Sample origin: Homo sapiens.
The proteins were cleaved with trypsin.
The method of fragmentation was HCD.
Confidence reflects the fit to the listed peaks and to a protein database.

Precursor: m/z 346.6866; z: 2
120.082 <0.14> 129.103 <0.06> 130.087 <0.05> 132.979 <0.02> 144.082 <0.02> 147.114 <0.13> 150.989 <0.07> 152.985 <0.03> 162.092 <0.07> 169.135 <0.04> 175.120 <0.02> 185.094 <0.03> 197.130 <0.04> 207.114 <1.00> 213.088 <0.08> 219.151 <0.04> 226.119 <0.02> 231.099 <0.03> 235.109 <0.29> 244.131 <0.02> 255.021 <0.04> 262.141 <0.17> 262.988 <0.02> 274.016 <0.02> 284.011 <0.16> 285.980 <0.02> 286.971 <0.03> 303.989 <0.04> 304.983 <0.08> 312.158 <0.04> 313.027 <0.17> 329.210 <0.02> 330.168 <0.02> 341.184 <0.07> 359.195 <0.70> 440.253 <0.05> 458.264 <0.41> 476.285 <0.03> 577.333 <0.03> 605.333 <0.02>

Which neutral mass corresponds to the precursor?
The expression (m/z − 1.00728) × 2 evaluates to 691.359 Da.

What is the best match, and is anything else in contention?
SFVPDK (secure, 99%)

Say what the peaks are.
120.082 [Imm-F], 129.103 [y1-18], 130.087 [y1-17], 147.114 [y1], 169.135 [int(VP-28)], 185.094 [int(PD-28)], 197.130 [int(VP)], 207.114 [a2], 213.088 [int(PD)], 235.109 [b2], 244.131 [y2-18], 262.141 [y2], 312.158 [int(VPD)], 341.184 [y3-18], 359.195 [y3], 440.253 [y4-18], 458.264 [y4], 605.333 [y5]

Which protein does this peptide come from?
Four and a half LIM domains protein 3 (FHL3, Q13643), residues 140 to 145.

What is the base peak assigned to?
The peak at m/z 207.114 is a2: the first 2 residues (SF), charge 1+, minus CO.